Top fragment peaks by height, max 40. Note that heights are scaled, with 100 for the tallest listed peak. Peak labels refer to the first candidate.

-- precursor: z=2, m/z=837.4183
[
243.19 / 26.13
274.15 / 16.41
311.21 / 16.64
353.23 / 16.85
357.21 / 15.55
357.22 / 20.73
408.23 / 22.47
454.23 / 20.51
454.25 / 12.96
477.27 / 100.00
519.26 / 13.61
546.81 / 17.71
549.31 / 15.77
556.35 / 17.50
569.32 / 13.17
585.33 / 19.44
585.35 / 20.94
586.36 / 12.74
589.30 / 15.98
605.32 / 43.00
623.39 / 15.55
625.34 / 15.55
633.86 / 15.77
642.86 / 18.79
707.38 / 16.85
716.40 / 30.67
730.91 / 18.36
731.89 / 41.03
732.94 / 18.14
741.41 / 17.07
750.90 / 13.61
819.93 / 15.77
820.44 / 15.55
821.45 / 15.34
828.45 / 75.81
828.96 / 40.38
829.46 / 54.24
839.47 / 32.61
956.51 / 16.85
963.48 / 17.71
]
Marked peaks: 477.27: y4+, 605.32: y5+ +Q, 716.40: y12++, 243.19: b2+ +EI, 357.22: b3+ +N, 956.51: b8+, 642.86: b11++ +IQS, 454.23: b4-NH3+, 556.35: a5+, 707.38: b12++ or y12-H2O++, 828.45: parent-H2O++
Candidate sequences: {"EINNLKDEIQSENK": 0.99}
PTMs: none | Chemical formula: C69H116N20O28 | Calculated monoisotopic mass: 1672.8268 Da | Error: -2.8 ppm | Explained intensity: 40% | From protein: Golgi to ER traffic protein 1 (GET1, P53192) | Location: 81-94 | Species: Saccharomyces cerevisiae | Order taken from the database: E1-I2, N4-E8, E12-K14

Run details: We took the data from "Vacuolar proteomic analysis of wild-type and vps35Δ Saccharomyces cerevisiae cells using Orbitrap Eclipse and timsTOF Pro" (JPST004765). This sample is of Saccharomyces cerevisiae origin. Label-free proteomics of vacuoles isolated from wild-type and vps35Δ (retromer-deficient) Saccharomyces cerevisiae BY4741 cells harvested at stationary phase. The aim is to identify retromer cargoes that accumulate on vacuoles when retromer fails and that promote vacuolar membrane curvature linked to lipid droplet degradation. Experimental condition: strain: BY4741; material: isolated vacuoles; genotype: vps35 deletion; time: stationary phase. The digest was prepared with trypsin. Fragment masses are of low resolution, good to about 0.5 m/z.